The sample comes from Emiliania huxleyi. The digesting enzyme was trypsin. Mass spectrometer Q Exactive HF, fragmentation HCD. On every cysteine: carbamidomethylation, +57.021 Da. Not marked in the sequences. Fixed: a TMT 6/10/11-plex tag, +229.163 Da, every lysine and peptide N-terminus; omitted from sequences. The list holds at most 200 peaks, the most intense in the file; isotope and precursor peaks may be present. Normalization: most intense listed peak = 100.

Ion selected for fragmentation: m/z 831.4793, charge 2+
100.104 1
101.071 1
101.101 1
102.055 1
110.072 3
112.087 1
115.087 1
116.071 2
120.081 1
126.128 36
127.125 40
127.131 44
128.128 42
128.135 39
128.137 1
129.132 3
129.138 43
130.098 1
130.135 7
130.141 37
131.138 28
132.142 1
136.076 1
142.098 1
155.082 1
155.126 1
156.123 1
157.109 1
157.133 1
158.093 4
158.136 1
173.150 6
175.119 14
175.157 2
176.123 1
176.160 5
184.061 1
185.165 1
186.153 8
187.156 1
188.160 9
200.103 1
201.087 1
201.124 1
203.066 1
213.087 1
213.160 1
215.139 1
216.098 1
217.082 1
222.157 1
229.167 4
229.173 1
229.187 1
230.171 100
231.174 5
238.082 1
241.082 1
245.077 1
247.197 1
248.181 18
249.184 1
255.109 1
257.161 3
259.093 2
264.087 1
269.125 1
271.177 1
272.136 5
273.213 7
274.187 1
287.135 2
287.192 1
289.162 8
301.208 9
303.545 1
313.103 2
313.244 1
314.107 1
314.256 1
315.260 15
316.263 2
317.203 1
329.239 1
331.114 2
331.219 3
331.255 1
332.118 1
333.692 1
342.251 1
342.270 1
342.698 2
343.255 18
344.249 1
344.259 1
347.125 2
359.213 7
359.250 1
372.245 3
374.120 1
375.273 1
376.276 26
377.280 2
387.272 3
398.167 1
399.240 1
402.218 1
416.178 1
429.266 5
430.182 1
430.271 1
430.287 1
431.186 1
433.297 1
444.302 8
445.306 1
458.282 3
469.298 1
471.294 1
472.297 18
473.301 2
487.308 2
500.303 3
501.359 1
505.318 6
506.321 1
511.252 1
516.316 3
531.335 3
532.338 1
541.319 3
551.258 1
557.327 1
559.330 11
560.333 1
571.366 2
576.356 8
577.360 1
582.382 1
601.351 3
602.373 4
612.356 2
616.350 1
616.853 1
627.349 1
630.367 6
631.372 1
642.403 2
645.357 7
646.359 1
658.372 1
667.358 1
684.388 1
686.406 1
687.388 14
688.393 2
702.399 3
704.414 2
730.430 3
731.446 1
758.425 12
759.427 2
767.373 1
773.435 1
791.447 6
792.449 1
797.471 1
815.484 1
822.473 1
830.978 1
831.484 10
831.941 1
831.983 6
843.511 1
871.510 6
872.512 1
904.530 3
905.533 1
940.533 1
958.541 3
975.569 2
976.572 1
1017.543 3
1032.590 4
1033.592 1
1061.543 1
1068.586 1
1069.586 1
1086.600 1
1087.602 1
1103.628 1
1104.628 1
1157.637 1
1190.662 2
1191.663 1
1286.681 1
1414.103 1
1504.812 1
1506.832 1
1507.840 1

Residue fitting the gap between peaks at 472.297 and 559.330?
Spacing 87.033 -> serine (S), residue mass 87.032.

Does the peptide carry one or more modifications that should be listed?
None to report.

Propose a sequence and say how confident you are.
LESAGAISQAEK [firm]

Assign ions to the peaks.
intact tag at 230.171 | reporter at 127.131 | reporter at 129.138 | reporter at 128.128 | reporter at 127.125 | reporter at 128.135 | reporter at 130.141 | reporter at 126.128 | reporter at 131.138 | y1+ at 376.276 | b1+ at 343.255 | b2+ at 472.297 | a1+ at 315.260 | b5+ at 687.388 | b6+ at 758.425 | b3+ at 559.330 | precursor++ at 831.484 | y3+ at 576.356 | a2+ at 444.302 | reporter at 130.135 | b7+ at 871.510 | b4+ at 630.367 | y2+ at 505.318 | y5+ at 791.447 | precursor++ isotope at 831.983 | intact tag isotope at 231.174 | y8+ at 1032.590 | a4+ at 602.373 | a3+ at 531.335 | y6+ at 904.530 | a6+ at 730.430 | reporter at 129.132 | b8+ at 958.541 | b3-H2O+ at 541.319 | y7+ at 975.569 | b5+ isotope at 688.393 | y4+ at 704.414 | y10+ at 1190.662 | b6+ isotope at 759.427 | internal SQA at 287.135 | y2-H2O+ at 487.308 | y1+ isotope at 377.280 | b2+ isotope at 473.301 | a1+ isotope at 316.263 | b4-H2O+ at 612.356 | y6+ isotope at 905.533 | y8+ isotope at 1033.592 | b8-H2O+ at 940.533 | b7+ isotope at 872.512 | internal SAG at 216.098 | y9+ at 1103.628 | a2+ isotope at 445.306 | y3+ isotope at 577.360 | b9+ at 1086.600 | y5+ isotope at 792.449 | reporter isotope at 132.142 | y7+ isotope at 976.572 | y1-NH3+ at 359.250 | b1+ isotope at 344.259 | reporter at 128.137 | y10+ isotope at 1191.663 | b9-H2O+ at 1068.586 | b9+ isotope at 1087.602 | internal SQA-H2O at 269.125 | precursor-H2O++ at 822.473 | b10+ at 1157.637 | b3+ isotope at 560.333 | a3+ isotope at 532.338 | imm. E at 102.055 | y9+ isotope at 1104.628 | b4+ isotope at 631.372 | b9-H2O+ isotope at 1069.586 | y2+ isotope at 506.321 | b11+ at 1286.681 | internal AGA at 200.103 | y4-H2O+ at 686.406 | y5-H2O+ at 773.435 | internal SQAE at 416.178 | a7+ at 843.511 | imm. Q at 101.071
Probable co-eluting peptide: AAGATTLSDEEIVR [z=2] - y1+ at 175.119 | y2+ at 274.187 | b2+ at 372.245 | y3+ at 387.272 | b3+ at 429.266 | b4+ at 500.303 | y4+ at 516.316 | b5+ at 601.351 | y5+ at 645.357 | b6+ at 702.399 | b7+ at 815.484 | b9+ at 1017.543 | y9+ at 1061.543